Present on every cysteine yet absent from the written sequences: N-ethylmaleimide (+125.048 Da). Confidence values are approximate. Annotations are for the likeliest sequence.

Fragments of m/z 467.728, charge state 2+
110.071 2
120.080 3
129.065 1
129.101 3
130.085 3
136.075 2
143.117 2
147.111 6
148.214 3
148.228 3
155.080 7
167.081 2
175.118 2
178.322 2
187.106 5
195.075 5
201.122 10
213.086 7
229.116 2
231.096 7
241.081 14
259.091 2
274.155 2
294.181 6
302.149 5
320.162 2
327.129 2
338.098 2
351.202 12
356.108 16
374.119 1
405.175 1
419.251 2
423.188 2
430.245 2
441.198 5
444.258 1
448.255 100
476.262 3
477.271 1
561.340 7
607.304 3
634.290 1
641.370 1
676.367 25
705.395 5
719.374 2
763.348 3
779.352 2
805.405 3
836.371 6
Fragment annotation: y1 = 147.11 | y2 = 294.18 | y3 = 351.20 | y4 = 448.26 | y5 = 561.34 | y6 = 676.37 | y7 = 805.41 | b2 = 259.09 | b3 = 374.12 | y1-H2O = 129.10 | y1-NH3 = 130.09 | y4-H2O = 430.25 | b2-H2O = 241.08 | b3-H2O = 356.11 | a2 = 231.10 | internal-PG = 155.08 | internal-DL-CO = 201.12 | internal-DL = 229.12 | internal-PGF = 302.15 | imm F = 120.08
Call: EEDLPGFK
Confidence: confident, 99%
Molecular formula: C42H63N9O15; Measured neutral mass: 933.441 Da

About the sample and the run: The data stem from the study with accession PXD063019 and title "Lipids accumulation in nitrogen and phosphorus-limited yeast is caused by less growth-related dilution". The study covers Yarrowia lipolytica and Rhodotorula toruloides. Conditions of this sample: strain: IFO0880; material: cells; method: label-free data-dependent acquisition, Orbitrap Fusion Lumos. Protease: trypsin. The experiment used HCD for fragmentation.